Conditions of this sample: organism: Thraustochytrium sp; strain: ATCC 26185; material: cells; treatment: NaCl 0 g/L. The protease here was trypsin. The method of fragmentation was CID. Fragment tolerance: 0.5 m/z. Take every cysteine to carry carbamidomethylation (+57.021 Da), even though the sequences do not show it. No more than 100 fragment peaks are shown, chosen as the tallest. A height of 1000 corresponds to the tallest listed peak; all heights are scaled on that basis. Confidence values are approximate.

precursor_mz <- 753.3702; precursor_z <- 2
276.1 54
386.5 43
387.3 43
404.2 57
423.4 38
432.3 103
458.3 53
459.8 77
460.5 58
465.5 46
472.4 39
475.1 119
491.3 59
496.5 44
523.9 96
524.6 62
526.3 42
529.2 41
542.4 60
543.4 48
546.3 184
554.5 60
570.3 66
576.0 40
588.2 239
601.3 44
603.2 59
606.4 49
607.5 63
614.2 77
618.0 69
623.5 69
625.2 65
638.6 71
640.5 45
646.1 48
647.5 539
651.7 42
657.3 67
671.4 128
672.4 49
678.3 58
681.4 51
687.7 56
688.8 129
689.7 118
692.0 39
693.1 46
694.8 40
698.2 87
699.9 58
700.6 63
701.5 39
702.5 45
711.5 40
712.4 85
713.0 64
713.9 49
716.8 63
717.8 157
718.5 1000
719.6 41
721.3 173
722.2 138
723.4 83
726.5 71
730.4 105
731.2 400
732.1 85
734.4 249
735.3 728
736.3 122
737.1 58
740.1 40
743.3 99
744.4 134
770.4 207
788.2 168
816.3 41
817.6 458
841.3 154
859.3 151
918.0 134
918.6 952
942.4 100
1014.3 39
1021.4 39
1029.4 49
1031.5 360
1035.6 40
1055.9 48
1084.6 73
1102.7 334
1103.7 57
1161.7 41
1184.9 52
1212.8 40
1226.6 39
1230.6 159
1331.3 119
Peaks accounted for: 276.1 = b3; 404.2 = b4; 432.3 = y3; 458.3 = b5-NH3; 475.1 = b5; 529.2 = y4-NH3; 546.3 = y4; 570.3 = b6-H2O; 588.2 = b6; 647.5 = y5; 671.4 = b7-H2O; 718.5 = y6; 719.6 = y6 13C; 744.4 = prec-H2O(2+); 770.4 = b8-H2O; 788.2 = b8; 817.6 = y7; 841.3 = b9-H2O; 859.3 = b9; 918.6 = y8; 942.4 = b10-H2O; 1031.5 = y9; 1084.6 = y10-H2O; 1102.7 = y10; 1103.7 = y10 13C; 1230.6 = y11
Proposed peptide: M(+15.99)GAQALTVATNQER (0.99)
PTMs: oxidation on M1 | Mass error: -3.0 ppm | Intensity explained: 50% | Bonds covered: 9 of 13 | Observed mass: 1504.726 Da | Residues the ladder does not order: M1-A3, Q12-R14